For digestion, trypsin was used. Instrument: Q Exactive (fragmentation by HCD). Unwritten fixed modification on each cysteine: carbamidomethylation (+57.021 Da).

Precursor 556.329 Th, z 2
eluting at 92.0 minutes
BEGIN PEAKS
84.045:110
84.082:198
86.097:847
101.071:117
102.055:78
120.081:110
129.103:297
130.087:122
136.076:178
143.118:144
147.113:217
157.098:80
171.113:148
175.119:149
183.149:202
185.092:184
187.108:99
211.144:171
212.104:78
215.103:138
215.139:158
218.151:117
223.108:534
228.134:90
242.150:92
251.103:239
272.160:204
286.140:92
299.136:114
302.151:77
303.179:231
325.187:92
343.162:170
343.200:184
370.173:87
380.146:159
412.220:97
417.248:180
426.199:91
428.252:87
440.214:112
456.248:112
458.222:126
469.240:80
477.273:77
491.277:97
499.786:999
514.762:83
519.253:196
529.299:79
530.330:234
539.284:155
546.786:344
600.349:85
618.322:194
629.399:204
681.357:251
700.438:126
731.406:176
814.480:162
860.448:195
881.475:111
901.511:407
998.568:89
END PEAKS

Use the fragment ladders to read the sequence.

Precursor (2+) at m/z 556.329: neutral mass 1110.643 Da.

y-ion series, C-terminus onward, starting at 19.018 (water plus a proton):
y1 147.113: +128.095 = K
y2 218.151: +71.038 = A
y4 417.248: +199.097 = possibly A + Q (order not shown)
y5 530.330: +113.082 = L/I
y6 629.399: +99.069 = V
y7 700.438: +71.039 = A
y8 814.480: +114.042 = N
y9 901.511: +87.031 = S
y10 998.568: +97.057 = P
MH+ minus the last y ion: 113.08 = L/I

The b-ion series, read from the N-terminus, with a start of 1.007 (one proton):
b2 211.144: +210.137 = possibly L/I + P (order not shown)
b4 412.220: +201.076 = possibly N + S (order not shown)

These steps get as far as LPSNAVL(199.097 Da)AK, leaving the gaps open. Each L may be isoleucine.

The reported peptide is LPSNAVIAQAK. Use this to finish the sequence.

199.097 Da is AQ, whose residues add up to 199.096.
The peptide's calculated mass is 1110.640 Da.

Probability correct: 0.99
Peaks accounted for:
ion	m/z
imm Q-17	84.045
imm K-17	84.082
imm L/I	86.097
imm Q	101.071
y1-18	129.103
y1-17	130.087
y1	147.113
a2	183.149
b2	211.144
y2	218.151
internal PSN	299.136
internal PSNA	370.173
b4	412.220
y4	417.248
internal PSNAV	469.240
y10-17^2+	491.277
y10^2+	499.786
y5	530.330
y6	629.399
y7	700.438
y8	814.480
y9	901.511
y10	998.568